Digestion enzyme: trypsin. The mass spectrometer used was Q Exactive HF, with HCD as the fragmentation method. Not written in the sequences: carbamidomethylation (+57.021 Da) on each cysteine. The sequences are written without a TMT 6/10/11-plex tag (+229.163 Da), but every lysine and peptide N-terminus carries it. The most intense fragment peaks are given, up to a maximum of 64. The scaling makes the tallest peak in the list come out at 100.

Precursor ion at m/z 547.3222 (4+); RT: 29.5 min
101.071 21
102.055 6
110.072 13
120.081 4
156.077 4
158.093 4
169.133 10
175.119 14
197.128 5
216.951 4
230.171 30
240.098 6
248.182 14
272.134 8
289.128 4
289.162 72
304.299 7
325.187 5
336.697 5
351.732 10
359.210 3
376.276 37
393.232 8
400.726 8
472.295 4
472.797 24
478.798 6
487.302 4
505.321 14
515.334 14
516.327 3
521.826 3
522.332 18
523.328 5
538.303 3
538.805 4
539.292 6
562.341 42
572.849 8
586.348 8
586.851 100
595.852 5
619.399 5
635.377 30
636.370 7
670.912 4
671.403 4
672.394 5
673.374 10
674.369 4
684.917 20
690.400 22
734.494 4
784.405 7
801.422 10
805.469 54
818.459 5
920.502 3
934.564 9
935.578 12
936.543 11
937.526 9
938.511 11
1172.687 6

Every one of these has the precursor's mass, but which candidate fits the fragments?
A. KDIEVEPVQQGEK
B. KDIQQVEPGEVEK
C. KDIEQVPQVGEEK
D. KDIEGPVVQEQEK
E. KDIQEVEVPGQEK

Option A, KDIEVEPVQQGEK. Matching the b and y ions to the spectrum gives 12 for A, 4 for B, 5 for C, 4 for D and 6 for E.

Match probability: 0.99
Matched peaks:
- b6++, 586.851
- y3, 562.341
- y1, 376.276
- b7++, 635.377
- tag ion, 230.171
- b4++, 472.797
- y4, 690.400
- imm. Q, 101.071
- b8++, 684.917
- b5++, 522.332
- y2, 505.321
- y4-NH3, 673.374
- b2++, 351.732
- internal PV-CO, 169.133
- y5-H2O++, 400.726
- b6, 1172.687
- imm. E, 102.055
- internal PVQ, 325.187
- y4-H2O, 672.394
- y5, 818.459
- internal PV, 197.128
- y4-H2O++, 336.697